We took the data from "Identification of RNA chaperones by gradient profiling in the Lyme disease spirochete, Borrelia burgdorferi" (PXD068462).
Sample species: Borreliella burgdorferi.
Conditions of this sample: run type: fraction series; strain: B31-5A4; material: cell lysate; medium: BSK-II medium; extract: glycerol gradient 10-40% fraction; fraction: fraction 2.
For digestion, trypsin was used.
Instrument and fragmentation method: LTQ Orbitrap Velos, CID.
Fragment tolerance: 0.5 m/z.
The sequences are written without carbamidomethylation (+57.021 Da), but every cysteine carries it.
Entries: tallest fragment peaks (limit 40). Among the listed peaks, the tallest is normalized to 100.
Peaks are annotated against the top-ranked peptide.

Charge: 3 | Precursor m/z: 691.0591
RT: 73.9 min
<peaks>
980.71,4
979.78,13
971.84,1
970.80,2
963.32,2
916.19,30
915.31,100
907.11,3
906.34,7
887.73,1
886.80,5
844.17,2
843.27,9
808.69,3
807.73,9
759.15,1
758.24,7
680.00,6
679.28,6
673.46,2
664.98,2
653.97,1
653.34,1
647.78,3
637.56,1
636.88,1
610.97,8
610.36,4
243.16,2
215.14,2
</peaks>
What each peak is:
m/z 758.24: y13^2
m/z 807.73: y14^2
m/z 843.27: y15^2
m/z 886.80: y16^2
m/z 915.31: y17^2
m/z 610.36: y17^3
m/z 979.78: y18^2
m/z 243.16: b2
Candidates, best first:
1. LEGSAVEITKLDEIKNALK (low)
2. LEGSAVEITKLDELKNALK (low)
The I/L forms fit the peaks equally well.
Observed mass: 2070.155 Da